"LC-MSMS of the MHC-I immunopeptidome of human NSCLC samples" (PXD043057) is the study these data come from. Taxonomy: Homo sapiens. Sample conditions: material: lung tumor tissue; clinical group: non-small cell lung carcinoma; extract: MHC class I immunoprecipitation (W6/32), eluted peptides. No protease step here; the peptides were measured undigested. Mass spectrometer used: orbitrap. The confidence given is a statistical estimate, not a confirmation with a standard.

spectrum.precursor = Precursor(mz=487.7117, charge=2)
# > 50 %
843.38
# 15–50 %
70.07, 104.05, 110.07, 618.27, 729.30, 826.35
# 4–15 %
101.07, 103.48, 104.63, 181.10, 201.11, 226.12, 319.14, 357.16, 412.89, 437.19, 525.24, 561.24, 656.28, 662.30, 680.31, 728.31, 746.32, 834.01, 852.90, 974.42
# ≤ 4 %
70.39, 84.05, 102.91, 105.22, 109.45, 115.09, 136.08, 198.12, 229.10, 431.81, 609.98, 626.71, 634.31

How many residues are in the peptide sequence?
9 residues.

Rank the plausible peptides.
MPQGGGQHY
Posterior probability: 0.99

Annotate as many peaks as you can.
319.14 -> y2+, 561.24 -> y5+, 618.27 -> y6+, 746.32 -> y7+, 843.38 -> y8+, 229.10 -> b2+, 357.16 -> b3+, 656.28 -> b7+, 729.30 -> y7-NH3+, 826.35 -> y8-NH3+, 201.11 -> a2+, 974.42 -> prec+, 198.12 -> internal PQ-CO, 226.12 -> internal PQ, 525.24 -> internal PQGGGQ, 70.07 -> Imm-P, 84.05 -> Imm-Q-NH3, 101.07 -> Imm-Q, 104.05 -> Imm-M, 110.07 -> Imm-H, 136.08 -> Imm-Y

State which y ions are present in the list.
y2, y5, y6, y7 and y8.

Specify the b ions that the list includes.
b2, b3 and b7.

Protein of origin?
Protein SSXT (SS18, Q15532), residues 217 to 225.